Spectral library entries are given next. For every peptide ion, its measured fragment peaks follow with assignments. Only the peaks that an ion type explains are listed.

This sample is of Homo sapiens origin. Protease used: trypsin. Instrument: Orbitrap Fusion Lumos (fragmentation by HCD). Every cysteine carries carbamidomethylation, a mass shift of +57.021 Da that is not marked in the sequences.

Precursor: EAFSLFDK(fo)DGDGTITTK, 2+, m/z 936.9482
173.091:66 <a2>
183.075:75 <b2-H2O>
201.086:259 <b2>
235.107:71 <FS internal>
248.159:144 <y2>
330.143:123 <b3-H2O>
348.153:154 <b3>
349.206:327 <y3>
417.175:262 <b4-H2O>
419.191:88 <FDK(fo) internal>
435.186:113 <b4>
462.290:86 <y4>
520.274:122 <a5>
530.258:186 <b5-H2O>
548.268:96 <b5>
620.359:293 <y6>
735.386:68 <y7>
792.406:388 <y8>
907.431:332 <y9>
1063.518:242 <y10>
1160.531:111 <y11-H2O>
1178.546:835 <y11>
1307.600:131 <y12-H2O>
1325.613:999 <y12>
1438.696:299 <y13>
1525.729:257 <y14>
1526.729:320 <y14 M+1>
ID confidence: high, 90%